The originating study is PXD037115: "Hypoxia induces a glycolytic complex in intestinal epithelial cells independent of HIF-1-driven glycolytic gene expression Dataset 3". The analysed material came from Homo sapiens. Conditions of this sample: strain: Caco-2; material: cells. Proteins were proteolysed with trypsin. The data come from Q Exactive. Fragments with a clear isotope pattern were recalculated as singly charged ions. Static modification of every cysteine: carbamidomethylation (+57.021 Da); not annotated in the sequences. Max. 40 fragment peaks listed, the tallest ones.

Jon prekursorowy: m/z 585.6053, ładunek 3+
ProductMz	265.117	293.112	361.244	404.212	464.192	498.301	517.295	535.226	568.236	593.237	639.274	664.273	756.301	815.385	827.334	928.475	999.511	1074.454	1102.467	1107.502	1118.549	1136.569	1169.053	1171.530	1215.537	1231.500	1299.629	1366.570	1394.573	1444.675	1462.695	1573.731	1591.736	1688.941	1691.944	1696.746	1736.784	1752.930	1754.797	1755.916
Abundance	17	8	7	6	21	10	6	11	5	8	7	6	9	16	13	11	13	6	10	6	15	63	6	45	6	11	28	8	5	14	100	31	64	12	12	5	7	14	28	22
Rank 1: YEYYHALDSDHLTK 0.99
Formula: C80H111N19O26 | Calculated mass: 1753.7948 Da | Error: -0.4 ppm | Explained intensity: 72% | Bond coverage: 9 of 13 | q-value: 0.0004 | Protein match: Hypoxia-inducible factor 1-alpha (HIF1A, Q16665) | Observed mass: 1753.794 Da | Termini: one end was not made by the enzyme | Order not shown by the fragments: D8-D10, L12-K14
Peak labels:
  361.244 y3+
  498.301 y4+
  815.385 y7+
  928.475 y8+
  999.511 y9+
  1136.569 y10+
  1299.629 y11+
  1462.695 y12+
  1591.736 y13+
  293.112 b2+
  756.301 b5+
  827.334 b6+
  1394.573 b11+
  1118.549 y10-H2O+
  1444.675 y12-H2O+
  1573.731 y13-H2O+
  265.117 a2+
  1366.570 a11+
  1754.797 precursor+
  464.192 internal YYH
  535.226 internal YYHA
  593.237 internal EYYH